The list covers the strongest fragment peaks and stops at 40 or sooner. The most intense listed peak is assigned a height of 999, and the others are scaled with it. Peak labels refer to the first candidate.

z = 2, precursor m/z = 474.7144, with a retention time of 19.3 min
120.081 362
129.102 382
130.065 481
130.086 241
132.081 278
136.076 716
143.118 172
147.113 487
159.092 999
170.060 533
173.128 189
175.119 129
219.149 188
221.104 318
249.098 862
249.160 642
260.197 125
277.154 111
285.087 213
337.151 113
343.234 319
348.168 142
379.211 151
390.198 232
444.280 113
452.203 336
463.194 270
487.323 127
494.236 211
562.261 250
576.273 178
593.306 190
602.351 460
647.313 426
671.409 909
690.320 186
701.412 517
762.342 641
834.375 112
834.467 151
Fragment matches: [(129.102, "y1-H2O"), (130.086, "y1-NH3"), (147.113, "y1"), (159.092, "imm W"), (390.198, "y3"), (576.273, "y4"), (647.313, "y5"), (762.342, "y6")]
Best candidate: WDAWNEK
Confidence: high, 99%
Mods: none
Formula: C44H57N11O13
Calculated monoisotopic mass: 947.4137 Da
Error: +0.5 ppm
Explained intensity: 27%
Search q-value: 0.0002
Observed mass: 947.414 Da
Residues whose order the peaks leave open: N5-E6
Another precursor seems to contribute: LYGAVTPVK, 2+, precursor 474.28. Ions: b2 277.154, y3 343.234, y4 444.280, y7 671.409, y8 834.467

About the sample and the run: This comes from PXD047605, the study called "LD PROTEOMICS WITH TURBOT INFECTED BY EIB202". Origin (species): Scophthalmus maximus. Conditions of this sample: material: liver lipid droplets; time: 48 hours post-injection; treatment: PBS injection (control). The enzyme used for digestion was trypsin. Data were collected with HCD fragmentation on Q Exactive HF.